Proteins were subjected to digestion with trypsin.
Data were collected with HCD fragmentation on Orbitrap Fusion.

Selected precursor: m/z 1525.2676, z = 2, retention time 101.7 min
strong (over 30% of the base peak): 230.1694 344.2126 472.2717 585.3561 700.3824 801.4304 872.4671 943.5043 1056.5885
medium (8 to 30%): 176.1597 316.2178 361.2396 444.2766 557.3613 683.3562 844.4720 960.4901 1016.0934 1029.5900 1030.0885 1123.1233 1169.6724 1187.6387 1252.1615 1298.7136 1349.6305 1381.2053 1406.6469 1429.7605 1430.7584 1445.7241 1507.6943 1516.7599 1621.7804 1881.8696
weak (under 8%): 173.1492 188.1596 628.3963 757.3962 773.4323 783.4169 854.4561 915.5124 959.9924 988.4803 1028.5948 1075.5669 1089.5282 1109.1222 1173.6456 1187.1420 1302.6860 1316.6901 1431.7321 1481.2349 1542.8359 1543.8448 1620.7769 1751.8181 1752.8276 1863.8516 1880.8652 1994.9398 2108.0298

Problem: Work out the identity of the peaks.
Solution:
y10	1349.6305
y11	1406.6469
y12	1507.6943
y13	1620.7769
y14	1751.8181
y15	1880.8652
y18^2+	1089.5282
b1	344.2126
b2	472.2717
b3	585.3561
b4	700.3824
b5	801.4304
b6	872.4671
b7	943.5043
b8	1056.5885
b9	1169.6724
b10	1298.7136
b11	1429.7605
b12	1542.8359
b15^2+	1029.5900
b18^2+	1187.1420
y15-17	1863.8516
y16-18^2+	988.4803
b4-17	683.3562
b5-18	783.4169
b6-18	854.4561
a1	316.2178
a2	444.2766
a3	557.3613
a5	773.4323
a6	844.4720
a7	915.5124
a8	1028.5948
precursor-17^2+	1516.7599
tag ion	230.1694
b15^2+ isotope	1030.0885
b18^2+ isotope	1187.6387
b11 isotope	1430.7584
b12 isotope	1543.8448
y13 isotope	1621.7804
y14 isotope	1752.8276
y15 isotope	1881.8696

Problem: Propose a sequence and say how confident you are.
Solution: (+229.16)-NQIDTAALIEMLTGK(+229.16)GEEEEEEAA
Probability correct: 99%
Other contenders: none found